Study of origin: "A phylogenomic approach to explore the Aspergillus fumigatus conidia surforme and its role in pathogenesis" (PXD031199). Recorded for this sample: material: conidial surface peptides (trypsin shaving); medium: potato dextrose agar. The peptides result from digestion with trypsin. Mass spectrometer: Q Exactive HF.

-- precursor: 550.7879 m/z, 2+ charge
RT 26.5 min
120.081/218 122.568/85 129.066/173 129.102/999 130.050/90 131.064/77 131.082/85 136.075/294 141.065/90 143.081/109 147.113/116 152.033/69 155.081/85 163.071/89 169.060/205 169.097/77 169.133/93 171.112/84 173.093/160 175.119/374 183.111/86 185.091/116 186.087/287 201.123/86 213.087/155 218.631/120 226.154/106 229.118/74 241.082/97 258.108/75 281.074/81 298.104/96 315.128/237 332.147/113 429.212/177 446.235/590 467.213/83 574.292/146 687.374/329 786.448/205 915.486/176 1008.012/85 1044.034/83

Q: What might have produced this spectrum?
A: GQEVLQPSSR
Reliability: confident, 99%

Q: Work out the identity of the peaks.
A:
y1+ +R: 175.119
y4+ +PSS: 446.235
y5+ +Q: 574.292
y6+ +L: 687.374
y7+ +V: 786.448
y8+ +E: 915.486
b2+ +GQ: 186.087
b3+ +E: 315.128
y4-NH3+: 429.212
b2-NH3+: 169.060
b3-NH3+: 298.104

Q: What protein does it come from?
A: Uncharacterized protein (ALT_2292, A0AAN4T8J2, Aspergillus lentulus), residues 60 to 69.

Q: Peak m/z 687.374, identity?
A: It is y6+ at m/z 687.374: the last 6 residues (LQPSSR), charge 1+.

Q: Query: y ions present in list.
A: y1, y4, y5, y6, y7 and y8.

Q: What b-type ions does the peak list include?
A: b2 and b3.